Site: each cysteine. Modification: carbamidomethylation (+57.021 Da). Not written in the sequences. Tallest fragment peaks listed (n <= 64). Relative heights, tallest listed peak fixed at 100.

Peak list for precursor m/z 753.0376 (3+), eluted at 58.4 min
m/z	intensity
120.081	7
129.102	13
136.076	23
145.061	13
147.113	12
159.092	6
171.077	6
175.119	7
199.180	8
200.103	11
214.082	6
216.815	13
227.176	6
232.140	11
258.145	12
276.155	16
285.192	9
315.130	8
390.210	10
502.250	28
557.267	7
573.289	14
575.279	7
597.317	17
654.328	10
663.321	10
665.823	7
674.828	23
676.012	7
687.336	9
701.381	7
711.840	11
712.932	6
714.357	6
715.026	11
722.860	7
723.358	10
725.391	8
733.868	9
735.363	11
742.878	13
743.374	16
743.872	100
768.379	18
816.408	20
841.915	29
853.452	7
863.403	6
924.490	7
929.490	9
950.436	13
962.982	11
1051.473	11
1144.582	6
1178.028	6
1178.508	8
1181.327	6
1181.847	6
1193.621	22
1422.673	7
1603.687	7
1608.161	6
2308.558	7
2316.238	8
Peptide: SGSTK(+114.04)FIDYSQIDKAPEEK
P(correct): 0.99
Competing matches: none
Molecular formula: C98H153N25O36
Mass error: -0.0 ppm
Matched intensity: 39%
Bonds covered: 15 of 18
Source protein: Elongation factor Tu (A0A0F7SMP1)
Residues: 109-127
Measured neutral mass: 2256.091 Da
Stretches of unproven order: S1-G2, S10-Q11, P16-E17
Fragment annotation:
- y14(2+), 841.915
- y4, 502.250
- Imm-Y, 136.076
- y7, 816.408
- y13(2+), 768.379
- y2, 276.155
- y5, 573.289
- b2, 145.061
- y1-H2O, 129.102
- y1, 147.113
- y2-H2O, 258.145
- y15(2+), 962.982
- y12(2+), 711.840
- y11(2+), 654.328
- y8, 929.490
- b4-H2O, 315.130
- y6, 701.381
- b5, 575.279
- b9(2+), 557.267
- Imm-F, 120.081
- y16(3+), 676.012
- y12, 1422.673
- y10, 1144.582
- b3-H2O, 214.082

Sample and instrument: The biological material was derived from Phaffia rhodozyma. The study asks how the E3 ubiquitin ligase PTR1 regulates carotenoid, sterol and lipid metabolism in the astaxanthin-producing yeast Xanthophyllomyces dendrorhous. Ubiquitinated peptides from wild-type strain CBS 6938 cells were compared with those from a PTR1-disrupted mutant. Experimental condition: strain: CBS 6938; material: cells; time: 12 h culture; extract: K-ε-GG ubiquitin remnant peptide enrichment. Protease for the digest: trypsin. Note that the data were acquired on Q Exactive HF-X with HCD fragmentation.